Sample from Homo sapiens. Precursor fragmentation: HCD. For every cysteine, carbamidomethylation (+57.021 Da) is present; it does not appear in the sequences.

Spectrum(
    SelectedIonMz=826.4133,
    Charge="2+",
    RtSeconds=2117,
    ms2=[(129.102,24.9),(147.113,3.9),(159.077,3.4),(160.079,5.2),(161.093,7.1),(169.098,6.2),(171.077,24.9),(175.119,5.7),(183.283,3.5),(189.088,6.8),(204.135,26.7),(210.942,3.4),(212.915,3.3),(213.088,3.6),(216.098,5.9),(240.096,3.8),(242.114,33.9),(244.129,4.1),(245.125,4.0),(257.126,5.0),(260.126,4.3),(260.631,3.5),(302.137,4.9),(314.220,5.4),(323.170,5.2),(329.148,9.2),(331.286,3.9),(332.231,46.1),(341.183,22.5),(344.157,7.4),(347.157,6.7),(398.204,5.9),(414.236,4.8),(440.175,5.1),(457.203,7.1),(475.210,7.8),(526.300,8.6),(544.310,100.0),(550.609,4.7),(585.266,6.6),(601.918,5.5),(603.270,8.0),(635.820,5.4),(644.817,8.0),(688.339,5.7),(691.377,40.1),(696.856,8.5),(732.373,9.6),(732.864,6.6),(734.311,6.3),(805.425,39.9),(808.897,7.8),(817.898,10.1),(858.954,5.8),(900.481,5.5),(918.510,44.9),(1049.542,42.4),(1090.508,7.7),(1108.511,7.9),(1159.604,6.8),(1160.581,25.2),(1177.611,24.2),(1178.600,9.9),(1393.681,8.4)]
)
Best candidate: TSASQQMLNFPDKGK
Probability correct: 99%
Theoretical neutral mass: 1650.8036 Da; Error: +5.1 ppm; Matched intensity: 86%; Bond coverage: 12 of 14; Source protein: SWI/SNF complex subunit SMARCC2 (SMARCC2, Q8TAQ2); Protein's organism: Homo sapiens; Observed mass: 1650.812 Da; Stretches of unproven order: T1-S2, P11-D12
Fragment matches:
| m/z | ion |
|---|---|
| 544.31 | y5+ |
| 332.23 | y3+ |
| 918.51 | y8+ |
| 1049.54 | y9+ |
| 691.38 | y6+ |
| 805.43 | y7+ |
| 242.11 | b3-H2O+ |
| 204.14 | y2+ |
| 1160.58 | y10-NH3+ |
| 171.08 | b2-H2O+ |
| 129.10 | y1-H2O+ |
| 1177.61 | y10+ |
| 341.18 | internal PDK |
| 817.90 | prec-NH3++ |
| 732.37 | y13++ |
| 329.15 | b4-H2O+ |
| 526.30 | y5-H2O+ |
| 696.86 | y12++ |
| 644.82 | y11-NH3++ |
| 603.27 | b6+ |
| 1108.51 | b10+ |
| 475.21 | b5+ |
| 1090.51 | b10-H2O+ |
| 344.16 | internal SQQ |
| 161.09 | a2+ |
| 457.20 | b5-H2O+ |
| 189.09 | b2+ |
| 1159.60 | y10-H2O+ |
| 347.16 | b4+ |
| 585.27 | b6-H2O+ |
| 734.31 | b7+ |
| 216.10 | internal SQ |
| 398.20 | internal PDKG |
| 688.34 | y12-NH3++ |
| 900.48 | y8-H2O+ |
| 314.22 | y3-H2O+ |
| 257.13 | internal QQ |
| 260.13 | b3+ |
| 244.13 | internal DK |
| 147.11 | y1+ |
| 213.09 | internal PD |
| 159.08 | internal SA |